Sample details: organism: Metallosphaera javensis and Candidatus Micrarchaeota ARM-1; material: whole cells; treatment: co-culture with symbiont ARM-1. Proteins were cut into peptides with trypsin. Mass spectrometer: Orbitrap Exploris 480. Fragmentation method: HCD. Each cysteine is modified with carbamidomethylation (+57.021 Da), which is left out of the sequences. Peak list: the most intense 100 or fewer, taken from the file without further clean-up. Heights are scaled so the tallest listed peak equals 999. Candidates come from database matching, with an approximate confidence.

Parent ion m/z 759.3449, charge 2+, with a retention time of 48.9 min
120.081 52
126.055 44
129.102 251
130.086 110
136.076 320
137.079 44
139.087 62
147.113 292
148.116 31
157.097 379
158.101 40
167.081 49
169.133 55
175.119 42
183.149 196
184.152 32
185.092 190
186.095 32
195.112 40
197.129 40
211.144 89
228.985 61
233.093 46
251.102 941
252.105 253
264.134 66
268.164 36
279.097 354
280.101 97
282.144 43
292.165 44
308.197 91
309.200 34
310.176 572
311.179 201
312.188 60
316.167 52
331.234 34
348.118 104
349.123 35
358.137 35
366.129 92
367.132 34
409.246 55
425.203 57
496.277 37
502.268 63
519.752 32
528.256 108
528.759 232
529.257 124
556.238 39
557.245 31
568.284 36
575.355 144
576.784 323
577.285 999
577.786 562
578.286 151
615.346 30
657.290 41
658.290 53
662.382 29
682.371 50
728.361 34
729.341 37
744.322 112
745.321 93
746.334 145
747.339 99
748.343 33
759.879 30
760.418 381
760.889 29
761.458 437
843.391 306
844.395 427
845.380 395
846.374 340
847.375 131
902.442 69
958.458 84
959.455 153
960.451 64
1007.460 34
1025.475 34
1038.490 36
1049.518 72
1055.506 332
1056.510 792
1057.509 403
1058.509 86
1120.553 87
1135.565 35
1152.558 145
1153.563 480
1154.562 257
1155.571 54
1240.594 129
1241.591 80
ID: DYSPPITSTMDYK
Probability correct: 0.99
Mods: none
Elemental formula: C67H100N14O24S
Mass error: -0.2 ppm
Intensity explained: 45%
Backbone bonds with an ion: 10 of 12
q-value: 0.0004
Order taken from the database: D1-Y2, I6-T7
Identified fragments:
129.102	y1-18
130.086	y1-17
136.076	imm(Y)
137.079	imm(Y) 13C
147.113	y1
148.116	y1 13C
157.097	SP-28 internal
158.101	SP-28 internal 13C
167.081	SP-18 internal
183.149	PI-28 internal
184.152	PI-28 internal 13C
185.092	SP internal
186.095	SP internal 13C
195.112	PP internal
211.144	PI internal
233.093	TM internal
251.102	a2
252.105	a2 13C
264.134	SPP-18 internal
279.097	b2
280.101	b2 13C
282.144	SPP internal
292.165	y2-18
308.197	PPI internal
309.200	PPI internal 13C
310.176	y2
311.179	y2 13C
348.118	b3-18
349.123	b3-18 13C
366.129	b3
367.132	b3 13C
409.246	PPIT internal
425.203	y3
496.277	PPITS internal
528.256	y9^2+
556.238	y4
576.784	y10^2+
657.290	y5
744.322	y6
745.321	y6 13C
843.391	b8-18
958.458	y8
1055.506	y9
1152.558	y10